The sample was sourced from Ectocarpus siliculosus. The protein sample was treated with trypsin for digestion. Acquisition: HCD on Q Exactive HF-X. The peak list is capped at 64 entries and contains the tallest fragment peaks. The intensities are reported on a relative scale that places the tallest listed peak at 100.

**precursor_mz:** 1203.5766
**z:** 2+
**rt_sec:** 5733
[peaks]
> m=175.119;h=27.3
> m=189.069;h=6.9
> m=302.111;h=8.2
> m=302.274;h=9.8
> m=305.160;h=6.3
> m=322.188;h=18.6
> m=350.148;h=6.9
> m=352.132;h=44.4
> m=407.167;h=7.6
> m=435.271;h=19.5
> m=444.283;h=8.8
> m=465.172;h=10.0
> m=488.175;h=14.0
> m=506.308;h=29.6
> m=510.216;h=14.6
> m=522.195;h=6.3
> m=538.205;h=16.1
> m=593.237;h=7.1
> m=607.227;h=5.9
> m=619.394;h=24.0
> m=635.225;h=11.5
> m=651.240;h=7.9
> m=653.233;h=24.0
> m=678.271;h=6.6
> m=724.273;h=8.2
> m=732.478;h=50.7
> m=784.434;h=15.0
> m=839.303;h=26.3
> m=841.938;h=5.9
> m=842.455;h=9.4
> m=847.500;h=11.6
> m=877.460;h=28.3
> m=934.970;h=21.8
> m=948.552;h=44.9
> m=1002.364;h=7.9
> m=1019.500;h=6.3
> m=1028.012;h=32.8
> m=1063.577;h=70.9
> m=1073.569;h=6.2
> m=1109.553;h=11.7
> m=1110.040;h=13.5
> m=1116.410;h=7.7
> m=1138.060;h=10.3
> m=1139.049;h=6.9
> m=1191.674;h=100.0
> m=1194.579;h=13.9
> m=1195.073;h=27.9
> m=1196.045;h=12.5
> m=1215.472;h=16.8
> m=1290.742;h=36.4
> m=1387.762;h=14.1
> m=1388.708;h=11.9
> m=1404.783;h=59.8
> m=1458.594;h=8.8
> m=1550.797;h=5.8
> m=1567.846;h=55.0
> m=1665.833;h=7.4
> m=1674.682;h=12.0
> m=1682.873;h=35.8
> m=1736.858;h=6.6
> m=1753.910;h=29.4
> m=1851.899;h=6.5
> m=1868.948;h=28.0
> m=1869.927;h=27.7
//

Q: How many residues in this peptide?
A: A total of 20 residues.

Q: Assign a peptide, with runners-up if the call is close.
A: MGYWDADYNVKDTDILALFR
Chance of being right: 99%

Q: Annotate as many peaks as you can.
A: y1 at 175.119, y2 at 322.188, y3 at 435.271, y4 at 506.308, y5 at 619.394, y6 at 732.478, y7 at 847.500, y8 at 948.552, y9 at 1063.577, y10 at 1191.674, y11 at 1290.742, y12 at 1404.783, y13 at 1567.846, y13²⁺ at 784.434, y14 at 1682.873, y14²⁺ at 841.938, y15 at 1753.910, y15²⁺ at 877.460, y16 at 1868.948, y16²⁺ at 934.970, y17²⁺ at 1028.012, y18²⁺ at 1109.553, y19²⁺ at 1138.060, b2 at 189.069, b3 at 352.132, b4 at 538.205, b5 at 653.233, b6 at 724.273, b7 at 839.303, b8 at 1002.364, b9 at 1116.410, b10 at 1215.472, b12 at 1458.594, b14 at 1674.682, y2-NH3 at 305.160, y12-NH3 at 1387.762, y14-NH3 at 1665.833, y16-NH3 at 1851.899, y17-NH3²⁺ at 1019.500, b5-H2O at 635.225, a4 at 510.216, precursor-H2O²⁺ at 1194.579, precursor-NH3²⁺ at 1195.073, internal WD at 302.111, internal YW at 350.148, internal WDAD at 488.175, internal GYWD at 522.195